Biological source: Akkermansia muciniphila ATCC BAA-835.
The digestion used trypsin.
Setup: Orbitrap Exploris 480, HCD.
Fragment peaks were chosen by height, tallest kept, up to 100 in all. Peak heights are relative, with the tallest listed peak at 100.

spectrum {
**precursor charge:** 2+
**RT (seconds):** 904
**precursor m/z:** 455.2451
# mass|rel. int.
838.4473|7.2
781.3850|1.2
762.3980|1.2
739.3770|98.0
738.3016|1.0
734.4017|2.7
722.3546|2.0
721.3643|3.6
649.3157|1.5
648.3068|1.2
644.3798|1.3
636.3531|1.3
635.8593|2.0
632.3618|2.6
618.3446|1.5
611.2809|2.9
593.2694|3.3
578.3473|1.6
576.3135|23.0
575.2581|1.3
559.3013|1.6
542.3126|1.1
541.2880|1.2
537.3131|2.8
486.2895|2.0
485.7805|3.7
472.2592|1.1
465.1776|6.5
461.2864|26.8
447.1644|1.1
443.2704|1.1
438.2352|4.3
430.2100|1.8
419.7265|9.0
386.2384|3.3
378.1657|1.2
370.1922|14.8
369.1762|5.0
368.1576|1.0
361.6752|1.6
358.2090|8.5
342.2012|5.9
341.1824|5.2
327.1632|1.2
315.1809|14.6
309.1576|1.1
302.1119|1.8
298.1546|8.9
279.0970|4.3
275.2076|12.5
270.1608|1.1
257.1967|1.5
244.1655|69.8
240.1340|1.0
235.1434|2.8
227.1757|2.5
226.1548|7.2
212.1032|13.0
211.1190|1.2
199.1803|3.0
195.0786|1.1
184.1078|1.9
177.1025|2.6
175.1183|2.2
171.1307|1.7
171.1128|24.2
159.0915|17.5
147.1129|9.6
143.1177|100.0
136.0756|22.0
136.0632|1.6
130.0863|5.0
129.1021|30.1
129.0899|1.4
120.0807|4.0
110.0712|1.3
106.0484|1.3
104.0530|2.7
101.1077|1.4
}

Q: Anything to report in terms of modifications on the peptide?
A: No, none to report.

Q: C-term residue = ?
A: Lysine, symbol K.

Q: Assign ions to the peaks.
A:
101.11: Imm-K
129.10: y1-H2O
130.09: y1-NH3
136.08: Imm-Y
143.12: a2
147.11: y1
159.09: Imm-W
171.11: b2
257.20: y2-H2O
275.21: y2
279.10: internal YD
302.11: internal DW
315.18: internal WK
361.68: y5-NH3++
370.19: y5++
378.17: internal VYD
419.73: y6++
430.21: internal DWK
461.29: y3
465.18: internal YDW
576.31: y4
593.27: internal YDWK
721.36: y5-H2O
722.35: y5-NH3
739.38: y5
838.45: y6

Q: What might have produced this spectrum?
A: AVYDWKK
Estimated probability: 0.99

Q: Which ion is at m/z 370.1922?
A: The peak at m/z 370.1922 belongs to y5++, i.e. the last 5 residues (YDWKK), charge 2+.

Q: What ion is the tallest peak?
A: Ion a2 is the peak at m/z 143.1177: the first 2 residues (AV), charge 1+, minus CO.